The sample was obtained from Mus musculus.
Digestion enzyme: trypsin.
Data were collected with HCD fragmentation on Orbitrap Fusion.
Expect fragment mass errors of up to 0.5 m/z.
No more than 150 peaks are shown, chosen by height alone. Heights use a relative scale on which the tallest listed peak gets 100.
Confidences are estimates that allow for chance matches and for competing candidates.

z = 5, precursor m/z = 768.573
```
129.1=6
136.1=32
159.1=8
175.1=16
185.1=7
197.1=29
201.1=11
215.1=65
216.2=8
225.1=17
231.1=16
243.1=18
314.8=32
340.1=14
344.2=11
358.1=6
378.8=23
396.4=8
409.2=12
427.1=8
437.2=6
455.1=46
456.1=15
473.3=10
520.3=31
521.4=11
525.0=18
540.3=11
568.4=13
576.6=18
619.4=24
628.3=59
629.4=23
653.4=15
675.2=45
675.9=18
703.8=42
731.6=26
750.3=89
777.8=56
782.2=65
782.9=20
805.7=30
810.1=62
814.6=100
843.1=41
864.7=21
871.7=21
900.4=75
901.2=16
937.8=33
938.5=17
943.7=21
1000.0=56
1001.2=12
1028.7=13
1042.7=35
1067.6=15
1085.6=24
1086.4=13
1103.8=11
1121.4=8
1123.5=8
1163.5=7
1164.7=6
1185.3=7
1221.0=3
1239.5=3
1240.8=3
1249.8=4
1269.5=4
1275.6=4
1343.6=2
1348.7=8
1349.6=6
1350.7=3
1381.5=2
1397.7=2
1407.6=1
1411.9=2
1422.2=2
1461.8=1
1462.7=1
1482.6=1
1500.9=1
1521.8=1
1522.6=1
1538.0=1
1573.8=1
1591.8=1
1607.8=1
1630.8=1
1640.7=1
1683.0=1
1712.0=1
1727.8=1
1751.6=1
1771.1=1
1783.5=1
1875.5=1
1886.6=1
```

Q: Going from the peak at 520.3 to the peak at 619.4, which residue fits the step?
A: gap=99.1; residue=valine (V); residue mass=99.1

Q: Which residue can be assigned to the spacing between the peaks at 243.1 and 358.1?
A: That is a gap of 115.0, so it matches aspartate (D) (residue mass 115.0).

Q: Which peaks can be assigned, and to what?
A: 136.1 (immonium Y) | 159.1 (immonium W) | 175.1 (y1+) | 215.1 (a2+) | 225.1 (b2-H2O+) | 243.1 (b2+) | 340.1 (b3-H2O+) | 358.1 (b3+) | 378.8 (y6++) | 455.1 (b4-H2O+) | 456.1 (b4-H2O+ M+1) | 473.3 (b4+) | 520.3 (y4+) | 521.4 (y4+ M+1) | 525.0 (y8++) | 619.4 (y5+) | 675.2 (y11++) | 731.6 (y12++) | 843.1 (b13++) | 864.7 (y14++) | 937.8 (y24+++) | 943.7 (y16++) | 1028.7 (y18++ or b26+++) | 1085.6 (y27+++) | 1163.5 (y9+) | 1221.0 (y21++) | 1348.7 (y11+) | 1349.6 (y11+ M+1)

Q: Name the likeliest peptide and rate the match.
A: ELDDLEQWIQEREVVAASHELGQDYEHVTMLR (confidence 0.99)

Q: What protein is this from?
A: Spectrin beta chain (Sptbn2, Q68FG2), residues 1702 to 1733.

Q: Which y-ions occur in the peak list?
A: y1, y4, y5, y6, y8, y9, y11, y12, y14, y16, y21, y24 and y27.

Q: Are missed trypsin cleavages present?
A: The chain stayed uncut after R12, which makes 1.